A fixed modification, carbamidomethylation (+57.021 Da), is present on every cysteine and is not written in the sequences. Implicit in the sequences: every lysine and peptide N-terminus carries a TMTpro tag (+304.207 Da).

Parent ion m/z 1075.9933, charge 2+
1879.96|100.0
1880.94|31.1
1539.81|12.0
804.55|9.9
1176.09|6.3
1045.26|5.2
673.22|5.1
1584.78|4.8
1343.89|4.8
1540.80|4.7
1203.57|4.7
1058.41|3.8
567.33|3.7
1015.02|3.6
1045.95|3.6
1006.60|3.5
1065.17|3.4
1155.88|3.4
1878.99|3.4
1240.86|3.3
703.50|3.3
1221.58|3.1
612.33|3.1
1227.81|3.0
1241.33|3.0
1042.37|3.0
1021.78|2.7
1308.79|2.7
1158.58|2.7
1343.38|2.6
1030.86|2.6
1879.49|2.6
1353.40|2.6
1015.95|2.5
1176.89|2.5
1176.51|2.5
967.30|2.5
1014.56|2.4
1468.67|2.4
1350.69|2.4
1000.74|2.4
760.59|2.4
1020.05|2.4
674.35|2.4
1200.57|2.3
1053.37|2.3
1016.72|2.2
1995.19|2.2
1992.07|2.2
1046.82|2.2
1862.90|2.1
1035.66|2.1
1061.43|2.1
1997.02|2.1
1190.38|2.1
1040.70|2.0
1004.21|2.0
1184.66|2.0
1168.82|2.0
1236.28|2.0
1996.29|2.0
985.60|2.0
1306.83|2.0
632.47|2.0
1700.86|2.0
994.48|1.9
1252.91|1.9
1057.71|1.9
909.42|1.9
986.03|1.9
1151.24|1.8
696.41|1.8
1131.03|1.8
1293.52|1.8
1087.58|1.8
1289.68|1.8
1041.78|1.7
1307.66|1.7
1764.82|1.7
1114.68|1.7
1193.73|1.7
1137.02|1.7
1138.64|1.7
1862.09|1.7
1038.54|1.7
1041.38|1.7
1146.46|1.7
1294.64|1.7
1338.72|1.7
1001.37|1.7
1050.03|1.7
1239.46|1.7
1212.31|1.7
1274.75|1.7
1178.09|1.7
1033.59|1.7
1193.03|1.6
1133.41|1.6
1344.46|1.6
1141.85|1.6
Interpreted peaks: b14 1879.96, b14 M+1 1880.94, b10 1539.81, y14 1584.78, b10 M+1 1540.80, b7-18 1203.57, y10 1058.41, b2 567.33, b5 1006.60, b7 1221.58, y6 612.33, b8 1308.79, b9 1468.67, b14-17 1862.90
Peptide call: FDEYFSQSCAPGADPR (confidence 0.99)
PTMs: only the fixed ones; Molecular formula: C88[13C]7H136N22[15N]2O31S; Monoisotopic mass: 2149.9700 Da; Mass error: +1.0 ppm; Explained intensity: 47%; Precursor neutral mass: 2149.972 Da; Order not shown by the fragments: F1-D2, E3-F5, P11-D14, P15-R16

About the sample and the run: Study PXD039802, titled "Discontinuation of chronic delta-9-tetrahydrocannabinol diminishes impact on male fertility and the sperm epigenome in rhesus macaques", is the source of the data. Organism(s): Macaca mulatta. Conditions of this sample: run type: fraction series; material: seminal fluid; mixed conditions: pre-THC, moderate THC, heavy THC and post-discontinuation samples plus pooled reference. Digestion was done with trypsin. Spectra from Orbitrap Fusion. Fragment tolerance: 0.5 m/z.